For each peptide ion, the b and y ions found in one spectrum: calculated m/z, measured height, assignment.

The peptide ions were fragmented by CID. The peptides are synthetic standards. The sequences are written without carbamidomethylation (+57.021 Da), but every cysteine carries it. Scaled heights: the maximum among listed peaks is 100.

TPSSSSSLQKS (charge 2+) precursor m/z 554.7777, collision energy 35
199.108 25 "b2",
234.145 24 "y2",
281.663 1 "y5^2",
286.140 5 "b3",
325.179 1 "y6^2",
362.203 7 "y3",
368.695 2 "y7^2",
373.172 6 "b4",
412.211 1 "y8^2",
455.727 20 "y9^2",
460.204 13 "b5",
475.287 12 "y4",
502.256 49 "b10^2",
504.254 100 "y10^2",
547.236 3 "b6",
562.320 9 "y5",
634.268 4 "b7",
649.352 42 "y6",
736.384 29 "y7",
747.352 14 "b8",
823.416 27 "y8",
875.411 55 "b9",
910.448 55 "y9",
1003.505 3 "b10",
1007.500 2 "y10"

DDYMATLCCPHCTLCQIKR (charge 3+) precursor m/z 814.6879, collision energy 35
231.061 1 "b2",
303.214 2 "y2",
394.124 12 "b3",
409.239 1 "y6^2",
416.298 1 "y3",
459.763 1 "y7^2",
525.165 4 "b4",
539.778 2 "y8^2",
544.357 2 "y4",
596.202 7 "b5",
608.308 7 "y9^2",
656.834 14 "y10^2",
697.250 8 "b6",
704.387 6 "y5",
736.850 20 "y11^2",
762.772 12 "b12^2",
810.334 1 "b7",
817.471 2 "y6",
869.838 5 "b14^2",
873.407 40 "y13^2",
918.519 6 "y7",
923.931 91 "y14^2",
959.449 100 "y15^2",
970.365 5 "b8",
1013.883 3 "b16^2",
1024.970 46 "y16^2",
1070.425 3 "b17^2",
1078.550 7 "y8",
1106.501 7 "y17^2",
1130.395 2 "b9",
1134.472 1 "b18^2",
1215.609 2 "y9",
1227.448 1 "b10",
1312.661 4 "y10",
1364.507 1 "b11",
1524.537 1 "b12",
1632.723 1 "y12",
1745.807 1 "y13"

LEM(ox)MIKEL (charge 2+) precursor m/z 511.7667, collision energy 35
243.134 29 "b2",
261.145 5 "y2",
317.186 1 "y5^2",
381.698 9 "b6^2",
389.239 37 "y3",
390.169 97 "b3",
446.219 61 "b7^2",
455.225 100 "y7^2",
502.324 34 "y4",
521.210 4 "b4",
633.364 11 "y5",
634.294 27 "b5",
762.389 8 "b6",
780.399 26 "y6",
891.431 16 "b7",
909.442 3 "y7"

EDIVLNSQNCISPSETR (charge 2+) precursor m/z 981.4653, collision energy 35
276.167 1 "y2",
358.161 4 "b3",
405.209 3 "y3",
457.229 6 "b4",
492.241 2 "y4",
532.245 1 "y9^2",
570.313 4 "b5",
589.294 81 "y5",
596.275 1 "y10^2",
676.326 100 "y6",
684.356 4 "b6",
696.812 1 "y12^2",
753.354 8 "y13^2",
771.388 9 "b7",
789.410 14 "y7",
802.888 6 "y14^2",
859.431 1 "y15^2",
899.447 6 "b8",
916.944 1 "y16^2",
949.441 16 "y8",
1013.490 3 "b9",
1063.484 18 "y9",
1173.521 5 "b10",
1191.542 7 "y10",
1278.574 20 "y11",
1286.604 27 "b11",
1373.637 26 "b12",
1392.617 23 "y12",
1470.689 1 "b13",
1505.701 13 "y13",
1557.721 1 "b14",
1604.770 1 "y14",
1686.764 5 "b15",
1717.854 1 "y15",
1787.812 2 "b16"

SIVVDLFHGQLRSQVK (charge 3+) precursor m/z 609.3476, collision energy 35
201.123 6 "b2",
231.140 1 "y4^2",
246.181 1 "y2",
300.192 5 "b3",
365.732 1 "y6^2",
374.240 1 "y3",
399.260 1 "b4",
429.761 3 "y7^2",
456.253 2 "b8^2",
458.272 4 "y8^2",
461.272 1 "y4",
484.764 2 "b9^2",
514.287 10 "b5",
526.802 6 "y9^2",
548.793 2 "b10^2",
600.336 30 "y10^2",
617.373 1 "y5",
627.371 1 "b6",
656.878 10 "y11^2",
683.385 1 "b12^2",
714.391 40 "y12^2",
726.902 3 "b13^2",
730.457 1 "y6",
763.926 59 "y13^2",
774.440 3 "b7",
790.931 5 "b14^2",
813.460 100 "y14^2",
840.465 5 "b15^2",
858.516 1 "y7",
870.002 1 "y15^2",
911.499 1 "b8",
915.537 1 "y8",
968.520 1 "b9",
1052.596 1 "y9",
1452.796 1 "b13"

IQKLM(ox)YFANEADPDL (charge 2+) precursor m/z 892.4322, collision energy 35
344.182 49 "y3",
370.245 1 "b3",
459.209 13 "y4",
483.329 5 "b4",
506.270 1 "b8^2",
530.246 3 "y5",
563.292 1 "b9^2",
630.364 15 "b5",
659.288 5 "y6",
663.332 2 "b11^2",
720.845 18 "b12^2",
769.371 4 "b13^2",
771.861 2 "y13^2",
773.331 13 "y7",
793.428 20 "b6",
826.885 19 "b14^2",
835.890 3 "y14^2",
844.368 18 "y8",
940.496 21 "b7",
991.437 17 "y9",
1011.533 20 "b8",
1125.576 10 "b9",
1154.500 17 "y10",
1254.619 12 "b10",
1301.535 6 "y11",
1325.656 23 "b11",
1414.620 6 "y12",
1440.683 100 "b12",
1542.714 8 "y13",
1652.762 1 "b14",
1670.773 1 "y14"